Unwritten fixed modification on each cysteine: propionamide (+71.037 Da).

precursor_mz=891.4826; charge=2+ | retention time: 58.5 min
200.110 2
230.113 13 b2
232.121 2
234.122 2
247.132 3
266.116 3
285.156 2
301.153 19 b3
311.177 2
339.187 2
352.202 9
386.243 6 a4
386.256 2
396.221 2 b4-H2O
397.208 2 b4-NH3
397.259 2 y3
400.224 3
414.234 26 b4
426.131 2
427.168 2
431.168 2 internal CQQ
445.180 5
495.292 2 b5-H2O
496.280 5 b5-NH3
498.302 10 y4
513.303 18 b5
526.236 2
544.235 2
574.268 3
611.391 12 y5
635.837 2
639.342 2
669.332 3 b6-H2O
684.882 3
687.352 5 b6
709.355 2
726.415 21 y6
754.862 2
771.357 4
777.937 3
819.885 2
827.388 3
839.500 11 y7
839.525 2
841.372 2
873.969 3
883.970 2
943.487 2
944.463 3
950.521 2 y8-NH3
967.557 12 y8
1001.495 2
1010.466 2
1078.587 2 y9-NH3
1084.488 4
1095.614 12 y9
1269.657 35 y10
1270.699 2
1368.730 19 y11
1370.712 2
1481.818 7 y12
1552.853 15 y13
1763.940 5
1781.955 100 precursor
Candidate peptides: {"TQAIVCQQLDLTHLK": "almost certain, 99%"}
Modified residues: only the fixed ones; Calculated mass: 1780.9506 Da; Precursor mass error: +0.1 ppm; Backbone bonds with an ion: 11 of 14; Protein: ATP-binding cassette sub-family E member 1 (ABCE1, P61221); Protein positions: 196-210; Taxon: Homo sapiens; Measured neutral mass: 1780.951 Da

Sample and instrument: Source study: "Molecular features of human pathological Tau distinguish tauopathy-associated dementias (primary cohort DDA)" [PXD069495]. Sample source (organism): Homo sapiens. Experimental condition: material: cerebral cortex; clinical group: chronic traumatic encephalopathy; extract: sarkosyl-insoluble fraction. Proteins were subjected to digestion with trypsin. Spectra from timsTOF Pro.